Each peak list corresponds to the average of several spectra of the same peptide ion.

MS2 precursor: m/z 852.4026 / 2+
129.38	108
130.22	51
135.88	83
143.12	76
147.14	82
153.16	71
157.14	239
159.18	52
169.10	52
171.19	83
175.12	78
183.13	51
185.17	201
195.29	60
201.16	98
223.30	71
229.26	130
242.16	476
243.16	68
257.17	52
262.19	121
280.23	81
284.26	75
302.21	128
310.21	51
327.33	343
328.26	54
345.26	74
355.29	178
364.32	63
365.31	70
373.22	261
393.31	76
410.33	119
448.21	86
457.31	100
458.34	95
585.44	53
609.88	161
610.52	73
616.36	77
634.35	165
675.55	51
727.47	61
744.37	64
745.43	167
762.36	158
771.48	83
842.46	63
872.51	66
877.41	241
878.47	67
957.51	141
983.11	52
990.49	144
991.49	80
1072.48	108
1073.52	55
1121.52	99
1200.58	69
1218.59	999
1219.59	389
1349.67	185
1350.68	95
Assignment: AIGLMPMIDQGEADDK
Confidence in the match: 99%
PTMs: none
Chemical formula: C71H118N18O26S2
Matched intensity: 61%
Peak annotations:
129.38	108 [?]
130.22	51 [?]
135.88	83 [?]
143.12	76 [?]
147.14	82 [y1]
153.16	71 [?]
157.14	239 [a2]
159.18	52 [?]
169.10	52 [?]
171.19	83 [?]
175.12	78 [?]
183.13	51 [?]
185.17	201 [b2]
195.29	60 [?]
201.16	98 [?]
223.30	71 [?]
229.26	130 [?]
242.16	476 [b3]
243.16	68 [?]
257.17	52 [?]
262.19	121 [y2]
280.23	81 [?]
284.26	75 [?]
302.21	128 [?]
310.21	51 [?]
327.33	343 [a4]
328.26	54 [?]
345.26	74 [?]
355.29	178 [b4]
364.32	63 [?]
365.31	70 [?]
373.22	261 [?]
393.31	76 [?]
410.33	119 [?]
448.21	86 [y4]
457.31	100 [?]
458.34	95 [?]
585.44	53 [?]
609.88	161 [y11++]
610.52	73 [?]
616.36	77 [y6-H2O]
634.35	165 [y6]
675.55	51 [y12++]
727.47	61 [?]
744.37	64 [y7-H2O]
745.43	167 [y7-NH3]
762.36	158 [y7]
771.48	83 [?]
842.46	63 [?]
872.51	66 [?]
877.41	241 [y8]
878.47	67 [y8 iso1]
957.51	141 [?]
983.11	52 [?]
990.49	144 [y9]
991.49	80 [y9 iso1]
1072.48	108 [?]
1073.52	55 [?]
1121.52	99 [y10]
1200.58	69 [y11-H2O]
1218.59	999 [y11]
1219.59	389 [y11 iso1]
1349.67	185 [y12]
1350.68	95 [y12 iso1]

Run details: The sample comes from Zea mays. Fragmented using HCD. Expect fragment mass errors of up to 0.5 m/z.